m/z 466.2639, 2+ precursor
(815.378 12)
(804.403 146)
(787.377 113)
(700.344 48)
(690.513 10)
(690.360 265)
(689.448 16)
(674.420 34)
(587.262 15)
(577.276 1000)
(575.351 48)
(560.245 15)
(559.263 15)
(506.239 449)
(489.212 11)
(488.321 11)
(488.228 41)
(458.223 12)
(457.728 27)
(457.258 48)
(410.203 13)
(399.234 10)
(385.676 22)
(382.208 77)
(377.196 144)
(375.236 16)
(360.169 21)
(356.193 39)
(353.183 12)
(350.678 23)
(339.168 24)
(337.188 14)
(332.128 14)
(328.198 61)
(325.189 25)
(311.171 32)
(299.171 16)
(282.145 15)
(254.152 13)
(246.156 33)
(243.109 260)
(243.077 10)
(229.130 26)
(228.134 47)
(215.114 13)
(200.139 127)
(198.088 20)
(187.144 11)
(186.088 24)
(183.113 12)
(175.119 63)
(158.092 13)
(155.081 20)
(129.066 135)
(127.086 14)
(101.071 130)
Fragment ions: y1 = 175.119; y3 = 375.236; y4 = 488.321; y5 = 575.351; y6 = 674.420; y1-NH3 = 158.092; b3-H2O = 339.168; a1 = 101.071; precursor-H2O++ = 457.258
Plausible peptides:
  QEVSIISR 90%
Molecular formula: C39H70N12O14
Mass error: -0.2 ppm
Bond coverage: 5 of 7
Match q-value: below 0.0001
From protein: YidE/YbjL duplication (Amuc_0856, B2UQF4)
Protein positions: 186-193
Taxon: Akkermansia muciniphila
Residues whose order the peaks leave open: Q1-E2, I6-S7
Probable second peptide in the scan: GANLAEMAR/2 at m/z 466.74, with b2 = 129.066; b3 = 243.109; y2 = 246.156; b4 = 356.193; y3 = 377.196; y4 = 506.239; y5 = 577.276; y6 = 690.360; y7 = 804.403

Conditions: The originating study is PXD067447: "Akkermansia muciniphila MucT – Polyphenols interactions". The sample material stems from Akkermansia muciniphila ATCC BAA-835. Conditions of this sample: strain: MucT (ATCC BAA-835); material: cells; medium: basal medium; treatment: vehicle control; time: 21 h. Protease: trypsin. Instrument and fragmentation method: Orbitrap Exploris 480, HCD.